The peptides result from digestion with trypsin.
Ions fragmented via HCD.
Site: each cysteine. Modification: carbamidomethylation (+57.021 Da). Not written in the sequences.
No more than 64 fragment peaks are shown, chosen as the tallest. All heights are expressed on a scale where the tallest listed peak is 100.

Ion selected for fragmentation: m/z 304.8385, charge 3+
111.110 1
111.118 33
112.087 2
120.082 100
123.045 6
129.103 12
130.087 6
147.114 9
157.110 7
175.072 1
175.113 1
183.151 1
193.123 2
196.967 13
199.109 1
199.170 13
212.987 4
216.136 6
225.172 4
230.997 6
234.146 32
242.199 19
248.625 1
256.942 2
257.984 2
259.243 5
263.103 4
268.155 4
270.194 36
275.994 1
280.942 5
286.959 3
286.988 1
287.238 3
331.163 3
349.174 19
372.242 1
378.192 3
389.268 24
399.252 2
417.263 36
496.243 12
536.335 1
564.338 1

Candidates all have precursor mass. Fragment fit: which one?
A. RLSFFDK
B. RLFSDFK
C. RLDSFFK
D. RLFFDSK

Choice D, RLFFDSK.

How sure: almost certain, 99%
Annotated peaks: 120.08 -> imm(F), 270.19 -> b2+, 417.26 -> b3+, 234.15 -> y2+, 389.27 -> a3+, 242.20 -> a2+, 349.17 -> y3+, 129.10 -> y1-H2O+, 496.24 -> y4+, 147.11 -> y1+, 130.09 -> y1-NH3+, 216.14 -> y2-H2O+, 263.10 -> FD internal, 331.16 -> y3-H2O+, 112.09 -> imm(R-NH3), 399.25 -> b3-H2O+, 536.34 -> a4+, 248.63 -> y4++, 564.34 -> b4+